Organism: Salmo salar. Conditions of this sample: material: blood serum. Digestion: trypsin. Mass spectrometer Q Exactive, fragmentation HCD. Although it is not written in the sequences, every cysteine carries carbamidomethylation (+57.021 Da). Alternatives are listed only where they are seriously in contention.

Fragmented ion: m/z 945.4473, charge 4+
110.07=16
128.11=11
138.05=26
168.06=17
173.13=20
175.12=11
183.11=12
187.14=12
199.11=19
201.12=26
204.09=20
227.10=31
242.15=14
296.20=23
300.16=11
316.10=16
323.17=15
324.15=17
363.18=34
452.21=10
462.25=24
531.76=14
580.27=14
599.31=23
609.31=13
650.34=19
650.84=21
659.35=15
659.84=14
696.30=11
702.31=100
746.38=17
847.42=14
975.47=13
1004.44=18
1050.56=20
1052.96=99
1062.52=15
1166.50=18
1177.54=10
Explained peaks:
- y1, 175.12
- y3, 363.18
- y4, 462.25
- y5, 599.31
- y5++, 300.16
- y6, 746.38
- y7, 847.42
- y10, 1062.52
- y10++, 531.76
- y11, 1177.54
- y19++, 1004.44
- y20++, 1052.96
- y20+++, 702.31
- b2, 201.12
- b9, 1050.56
- y11-H2O++, 580.27
- b2-H2O, 183.11
- b3-H2O, 296.20
- b11-NH3++, 609.31
- b12-H2O++, 659.35
- b12-NH3++, 659.84
- a2, 173.13
- int PE-CO, 199.11
- int PE, 227.10
- int IQ, 242.15
- int PPQ, 323.17
- int PEP, 324.15
- int EPPQ, 452.21
- imm(H), 110.07
Rank 1: VTIQTELHQPSTLPEPPQEGACSTDSGATFHVGMR
Match confidence: fairly high
Formula: C160H252N46O56S2 | Calculated monoisotopic mass: 3777.7727 Da | Precursor mass error: -3.3 ppm | Share of listed intensity explained: 79% | Backbone bonds with an ion: 12 of 34 | Protein match: Fibronectin (LOC100380696, A0ABM3D8R4) | Residues: 294-328 | Protein's organism: Salmo salar | Observed mass: 3777.760 Da | Order taken from the database: V1-T2, I3-Q9, P10-E15, P17-T24, S26-A28, G33-M34